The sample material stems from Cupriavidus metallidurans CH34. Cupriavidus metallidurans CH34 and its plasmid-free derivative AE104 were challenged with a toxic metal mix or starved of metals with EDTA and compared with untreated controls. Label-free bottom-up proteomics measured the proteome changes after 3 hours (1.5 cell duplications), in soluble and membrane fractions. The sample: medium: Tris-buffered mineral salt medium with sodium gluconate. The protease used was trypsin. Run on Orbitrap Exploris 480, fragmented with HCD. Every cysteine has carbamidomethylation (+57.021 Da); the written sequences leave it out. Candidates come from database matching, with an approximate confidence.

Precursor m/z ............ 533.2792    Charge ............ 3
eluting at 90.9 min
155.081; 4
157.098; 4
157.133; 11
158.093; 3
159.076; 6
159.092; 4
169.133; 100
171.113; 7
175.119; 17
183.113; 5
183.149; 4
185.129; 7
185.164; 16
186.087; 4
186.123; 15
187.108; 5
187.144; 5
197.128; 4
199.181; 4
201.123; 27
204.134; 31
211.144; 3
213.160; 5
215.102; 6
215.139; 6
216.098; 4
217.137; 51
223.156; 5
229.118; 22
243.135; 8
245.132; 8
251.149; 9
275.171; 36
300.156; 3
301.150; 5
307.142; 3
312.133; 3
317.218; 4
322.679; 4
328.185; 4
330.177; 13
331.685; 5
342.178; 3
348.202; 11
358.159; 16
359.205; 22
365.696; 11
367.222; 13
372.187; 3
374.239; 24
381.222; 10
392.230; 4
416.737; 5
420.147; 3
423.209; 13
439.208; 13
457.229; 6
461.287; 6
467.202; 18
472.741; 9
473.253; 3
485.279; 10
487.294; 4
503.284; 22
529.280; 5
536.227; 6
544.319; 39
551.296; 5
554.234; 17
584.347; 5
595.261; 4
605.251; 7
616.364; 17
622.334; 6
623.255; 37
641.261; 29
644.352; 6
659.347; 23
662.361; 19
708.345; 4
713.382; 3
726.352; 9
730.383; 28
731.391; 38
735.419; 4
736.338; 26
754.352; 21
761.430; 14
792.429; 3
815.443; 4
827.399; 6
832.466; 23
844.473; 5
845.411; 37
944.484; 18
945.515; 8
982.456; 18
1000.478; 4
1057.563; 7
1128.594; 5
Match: (pyro)-EAFHSSILDLEVAGK
Assignment confidence: fair, 75%
Neutral mass: 1596.816 Da
Peak annotations:
204.134: y2+
275.171: y3+
374.239: y4+
503.284: y5+
616.364: y6+
731.391: y7+
844.473: y8+
467.202: b4+
554.234: b5+
641.261: b6+
754.352: b7+
982.456: b9+
726.352: b14++
186.123: y2-H2O+
187.108: y2-NH3+
713.382: y7-H2O+
312.133: b3-H2O+
536.227: b5-H2O+
623.255: b6-H2O+
736.338: b7-H2O+
155.081: a2+
439.208: a4+
300.156: int. EVA
358.159: int. DLE
457.229: int. DLEV